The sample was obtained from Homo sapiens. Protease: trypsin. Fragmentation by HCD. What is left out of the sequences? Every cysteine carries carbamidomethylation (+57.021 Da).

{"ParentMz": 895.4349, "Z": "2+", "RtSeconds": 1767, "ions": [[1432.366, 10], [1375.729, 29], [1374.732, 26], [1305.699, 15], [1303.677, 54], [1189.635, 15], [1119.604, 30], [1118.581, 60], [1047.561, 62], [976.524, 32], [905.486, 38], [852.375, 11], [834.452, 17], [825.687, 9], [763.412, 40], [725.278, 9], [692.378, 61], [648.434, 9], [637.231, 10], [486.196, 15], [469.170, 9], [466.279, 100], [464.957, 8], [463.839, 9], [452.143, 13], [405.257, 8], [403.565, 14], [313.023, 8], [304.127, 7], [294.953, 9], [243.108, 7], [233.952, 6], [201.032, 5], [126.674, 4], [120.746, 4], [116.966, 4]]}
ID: GDNQAGGAAAAAAAPEPPPR picked at isotope +1
Posterior probability: 90%
Close rivals: none close
Formula: C74H117N25O27
Calculated mass: 1787.8551 Da
Protein match: Insulin receptor substrate 4 (IRS4, O14654)
Protein positions: 1199-1218
Species: Homo sapiens
Measured neutral mass: 1788.855 Da (M+1 peak)
Ion assignments: 243.108 int(NQ) | 466.279 y4 | 469.170 b5-NH3 | 486.196 b5 | 692.378 y6 | 763.412 y7 | 834.452 y8 | 905.486 y9 | 976.524 y10 | 1047.561 y11 | 1189.635 y13 | 1303.677 y15